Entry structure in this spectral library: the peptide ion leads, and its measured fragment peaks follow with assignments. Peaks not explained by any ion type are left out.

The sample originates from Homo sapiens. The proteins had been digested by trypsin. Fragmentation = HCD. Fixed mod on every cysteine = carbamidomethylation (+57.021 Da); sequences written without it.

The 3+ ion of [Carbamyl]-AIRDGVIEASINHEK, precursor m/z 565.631
```
102.055 = 0.269 <imm. E>
110.071 = 0.082 <imm. H>
115.050 = 0.022 <b1>
129.102 = 0.097 <y1-H2O>
130.086 = 0.039 <y1-NH3>
147.112 = 0.094 <y1>
159.076 = 0.021 <AS internal>
173.092 = 0.029 <EA-CO internal>
173.128 = 0.027 <SI-CO internal>
200.139 = 0.038 <a2>
201.086 = 0.020 <EA internal>
201.123 = 0.032 <SI internal>
215.139 = 0.087 <IE-CO internal>
228.134 = 0.026 <b2>
243.133 = 0.113 <IE internal>
252.108 = 0.029 <NH internal>
258.144 = 0.037 <y2-H2O>
267.108 = 0.026 <HE internal>
276.156 = 0.033 <y2>
278.645 = 0.022 <b5²⁺>
320.674 = 0.024 <y5²⁺>
364.189 = 0.090 <y6²⁺>
381.151 = 0.020 <NHE internal>
384.720 = 0.026 <b7²⁺>
399.708 = 0.096 <y7²⁺>
413.214 = 0.095 <y3>
449.242 = 0.037 <b8²⁺>
452.223 = 0.024 <SINH internal>
455.223 = 0.124 <y8-H2O²⁺>
464.228 = 0.042 <y8²⁺>
499.262 = 0.020 <b4>
510.233 = 0.039 <y4-NH3>
520.771 = 0.027 <y9²⁺>
527.256 = 0.166 <y4>
556.281 = 0.198 <b5>
559.959 = 0.028 <p-NH3³⁺>
623.312 = 0.020 <y5-NH3>
627.355 = 0.127 <a6>
638.324 = 0.030 <b6-NH3>
640.339 = 0.109 <y5>
655.350 = 1.000 <b6>
710.352 = 0.040 <y6-NH3>
727.371 = 0.313 <y6>
740.444 = 0.056 <a7>
768.434 = 0.386 <b7>
780.400 = 0.033 <y7-H2O>
798.408 = 0.360 <y7>
869.479 = 0.024 <a8>
897.477 = 0.190 <b8>
909.442 = 0.100 <y8-H2O>
927.450 = 0.284 <y8>
968.519 = 0.031 <b9>
```
Assignment confidence: 99%

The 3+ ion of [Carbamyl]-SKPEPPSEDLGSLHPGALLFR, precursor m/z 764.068
```
110.071 = 0.337 <imm. H>
120.080 = 0.031 <imm. F>
158.092 = 0.014 <y1-NH3>
171.113 = 0.016 <LG internal>
173.129 = 0.016 <SL-CO internal>
175.119 = 0.098 <y1>
199.108 = 0.108 <PE-CO internal>
201.123 = 0.019 <SL internal>
226.155 = 0.016 <KP internal>
227.103 = 0.215 <PE internal>
241.129 = 0.034 <b2-H2O>
242.113 = 0.135 <b2-NH3>
251.152 = 0.014 <LH internal>
259.140 = 0.072 <b2>
322.188 = 0.019 <y2>
324.156 = 0.029 <PEP internal>
338.182 = 0.034 <b3-H2O>
355.198 = 0.042 <KPE internal>
356.193 = 0.026 <b3>
387.238 = 0.030 <y7²⁺>
429.162 = 0.018 <PSED internal>
455.764 = 0.014 <y8²⁺>
467.225 = 0.060 <b4-H2O>
468.207 = 0.026 <b4-NH3>
485.235 = 0.117 <b4>
526.213 = 0.072 <PPSED internal>
639.299 = 0.019 <PPSEDL internal>
676.415 = 0.072 <y6>
759.370 = 0.020 <b14²⁺>
773.467 = 1.000 <y7>
806.430 = 0.014 <y15²⁺>
854.954 = 0.033 <y16²⁺>
894.485 = 0.014 <y17-H2O²⁺>
903.482 = 0.322 <y17²⁺>
910.528 = 0.144 <y8>
1010.443 = 0.055 <b9>
1016.529 = 0.042 <y19²⁺>
1017.029 = 0.089 <y19²⁺ M+1>
1023.606 = 0.027 <y9>
1110.641 = 0.017 <y10>
1111.635 = 0.017 <y10 M+1>
1167.663 = 0.070 <y11>
1249.568 = 0.014 <b12-H2O>
1280.749 = 0.034 <y12>
1380.668 = 0.019 <b13>
1395.780 = 0.017 <y13>
```
Assignment confidence: 99%

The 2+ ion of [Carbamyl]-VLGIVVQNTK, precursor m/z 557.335
```
101.071 = 0.064 <imm. Q>
115.087 = 0.561 <a1>
129.102 = 0.069 <y1-H2O>
130.086 = 0.037 <y1-NH3>
143.081 = 0.666 <b1>
143.117 = 0.064 <LG-CO internal>
147.113 = 0.077 <y1>
171.112 = 0.098 <LG internal>
185.164 = 0.197 <IV-CO internal>
200.139 = 0.050 <VQ-CO internal>
213.159 = 0.134 <IV internal>
216.098 = 0.031 <NT internal>
228.134 = 0.105 <VQ internal>
228.170 = 0.018 <a2>
256.165 = 0.471 <b2>
270.180 = 0.152 <GIV internal>
284.195 = 0.076 <LGI internal>
313.186 = 1.000 <b3>
327.201 = 0.028 <VVQ internal>
344.153 = 0.027 <QNT internal>
344.193 = 0.018 <y3-H2O>
345.175 = 0.039 <y3-NH3>
362.202 = 0.184 <y3>
369.250 = 0.063 <GIVV internal>
383.265 = 0.048 <LGIV internal>
398.275 = 0.037 <a4>
426.270 = 0.180 <b4>
473.234 = 0.136 <y4-NH3>
490.261 = 0.225 <y4>
525.338 = 0.039 <b5>
589.329 = 0.465 <y5>
670.385 = 0.036 <y6-H2O>
671.371 = 0.047 <y6-NH3>
688.397 = 0.966 <y6>
801.481 = 0.175 <y7>
840.489 = 0.029 <y8-H2O>
841.478 = 0.035 <y8-NH3>
858.502 = 0.728 <y8>
971.587 = 0.347 <y9>
```
Assignment confidence: 99%

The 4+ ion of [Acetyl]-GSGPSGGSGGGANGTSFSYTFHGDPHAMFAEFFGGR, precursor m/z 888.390
```
110.072 = 0.096 <imm. H>
120.081 = 0.056 <imm. F>
136.076 = 0.021 <imm. Y>
158.093 = 0.019 <y1-NH3>
175.120 = 0.074 <y1>
232.142 = 0.144 <y2>
289.163 = 0.057 <y3>
306.158 = 0.124 <PHA internal>
310.115 = 0.087 <HGD internal>
436.233 = 0.070 <y4>
437.198 = 0.071 <PHAM internal>
583.300 = 0.133 <y5>
635.294 = 0.041 <y11²⁺>
674.817 = 0.106 <y12-H2O²⁺>
683.825 = 1.000 <y12²⁺>
712.350 = 0.135 <y6>
783.381 = 0.233 <y7>
838.371 = 0.020 <y15²⁺>
930.451 = 0.292 <y8>
985.391 = 0.090 <b13>
1042.435 = 0.058 <b14>
1043.955 = 0.025 <y18²⁺>
1061.496 = 0.266 <y9>
1078.490 = 0.020 <y19-H2O²⁺>
1083.945 = 0.024 <b24-H2O²⁺>
1087.485 = 0.021 <y19²⁺>
1092.949 = 0.577 <b24²⁺>
1132.532 = 0.469 <y10>
1143.482 = 0.063 <b15>
1366.646 = 0.096 <y12>
```
Assignment confidence: 99%

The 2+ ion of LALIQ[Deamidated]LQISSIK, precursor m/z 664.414
```
130.087 = 0.019 <y1-NH3>
147.113 = 0.022 <y1>
157.134 = 0.260 <a2>
173.129 = 0.155 <IS-CO internal>
185.129 = 0.533 <b2>
199.181 = 0.267 <LI-CO internal>
201.124 = 0.169 <IS internal>
215.139 = 0.043 <IQ[Deamidated]-CO internal>
227.175 = 0.134 <LI internal>
243.134 = 0.050 <IQ[Deamidated] internal>
298.213 = 0.462 <b3>
347.228 = 0.045 <y3>
356.219 = 0.036 <LIQ[Deamidated] internal>
371.194 = 0.031 <Q[Deamidated]LQ internal>
434.262 = 0.198 <y4>
540.342 = 0.101 <b5>
547.341 = 0.178 <y5>
658.385 = 0.045 <y6-NH3>
675.400 = 0.182 <y6>
788.487 = 0.505 <y7>
899.514 = 0.055 <y8-H2O>
917.531 = 1.000 <y8>
1013.595 = 0.232 <y9-NH3>
1030.617 = 0.586 <y9>
1125.677 = 0.051 <y10-H2O>
1143.695 = 0.163 <y10>
1214.737 = 0.109 <y11>
```
Assignment confidence: 99%